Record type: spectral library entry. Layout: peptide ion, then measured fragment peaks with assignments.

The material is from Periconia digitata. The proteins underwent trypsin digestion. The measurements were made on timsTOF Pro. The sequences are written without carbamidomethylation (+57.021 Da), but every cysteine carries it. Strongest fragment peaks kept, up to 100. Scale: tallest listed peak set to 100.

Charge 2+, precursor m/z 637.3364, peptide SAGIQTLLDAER
pic 216.095 / 2.0 (b3)
pic 230.109 / 1.1
pic 299.156 / 1.3
pic 301.181 / 8.2
pic 304.165 / 2.7 (y2)
pic 327.132 / 1.1
pic 329.178 / 4.7 (b4)
pic 370.196 / 1.9
pic 375.196 / 12.3 (y3)
pic 382.202 / 1.2
pic 400.211 / 2.1 (y7-H2O++)
pic 429.236 / 2.6
pic 439.233 / 3.8 (b5-H2O)
pic 440.224 / 2.3
pic 447.224 / 1.4
pic 457.239 / 5.2 (b5)
pic 477.256 / 1.0
pic 490.218 / 21.1 (y4)
pic 495.286 / 2.3
pic 496.271 / 1.0
pic 505.232 / 1.7
pic 513.316 / 1.7
pic 520.788 / 1.2 (y9-H2O++)
pic 521.287 / 2.6 (y9-NH3++)
pic 530.290 / 1.1 (a6)
pic 540.273 / 3.4 (b6-H2O)
pic 550.295 / 1.0
pic 558.280 / 5.1 (b6)
pic 561.327 / 1.3
pic 570.314 / 1.3
pic 586.279 / 1.8 (y5-NH3)
pic 600.327 / 1.2
pic 603.305 / 39.6 (y5)
pic 608.347 / 1.9
pic 614.308 / 1.2
pic 620.314 / 1.8
pic 628.329 / 8.5 (p-H2O++)
pic 635.346 / 1.6
pic 643.366 / 1.6
pic 653.350 / 4.0 (b7-H2O)
pic 671.369 / 4.5 (b7)
pic 687.296 / 1.2
pic 707.412 / 1.4
pic 716.387 / 42.1 (y6)
pic 717.845 / 1.2
pic 741.390 / 2.9
pic 748.922 / 1.1
pic 773.407 / 1.1
pic 799.423 / 4.7 (y7-H2O)
pic 817.436 / 97.0 (y7)
pic 823.432 / 1.1
pic 835.462 / 6.8
pic 901.482 / 1.7
pic 910.456 / 2.0
pic 927.485 / 18.2 (y8-H2O)
pic 928.483 / 27.5 (y8-NH3)
pic 945.494 / 100.0 (y8)
pic 946.384 / 1.7
pic 947.910 / 1.1
pic 956.455 / 1.7
pic 1023.536 / 1.7
pic 1058.591 / 5.4 (y9)
pic 1080.533 / 5.7
pic 1084.548 / 1.4
pic 1097.583 / 7.4 (y10-H2O)
pic 1101.518 / 4.5
pic 1115.598 / 17.6 (y10)
pic 1186.646 / 7.0 (y11)
pic 1237.652 / 3.9
pic 1256.645 / 13.9
pic 1273.664 / 16.7 (p)
pic 1898.457 / 1.4
pic 2117.177 / 1.6
Match confidence: secure

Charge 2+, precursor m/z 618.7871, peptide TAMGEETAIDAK
pic 304.133 / 1.1 (b3)
pic 318.111 / 2.1 (internal MGE)
pic 333.171 / 3.3 (y3)
pic 361.153 / 1.6 (b4)
pic 446.256 / 4.3 (y4)
pic 447.234 / 1.5
pic 448.158 / 1.2
pic 462.202 / 1.8
pic 472.181 / 2.2 (b5-H2O)
pic 488.194 / 2.6
pic 490.188 / 2.6 (b5)
pic 508.742 / 1.6
pic 517.294 / 6.9 (y5)
pic 530.201 / 1.5
pic 594.781 / 1.1
pic 601.246 / 3.6
pic 603.226 / 1.2
pic 674.263 / 1.2
pic 702.266 / 1.7 (b7-H2O)
pic 706.259 / 1.1
pic 716.305 / 3.2
pic 729.373 / 1.7 (y7-H2O)
pic 732.322 / 1.6
pic 747.384 / 28.5 (y7)
pic 755.323 / 1.6
pic 763.385 / 1.7
pic 773.315 / 2.5 (b8-H2O)
pic 788.343 / 2.0
pic 791.314 / 2.4 (b8)
pic 847.339 / 2.3
pic 858.418 / 2.3 (y8-H2O)
pic 876.424 / 23.5 (y8)
pic 891.459 / 1.2
pic 915.437 / 7.0 (y9-H2O)
pic 933.445 / 100.0 (y9)
pic 991.425 / 1.4
pic 1019.426 / 2.8 (b10)
pic 1046.479 / 9.0 (y10-H2O)
pic 1064.487 / 86.1 (y10)
pic 1135.528 / 4.5 (y11)
pic 1174.522 / 1.6
pic 1218.559 / 10.0
pic 1221.552 / 2.4
pic 1237.572 / 32.3
Match confidence: secure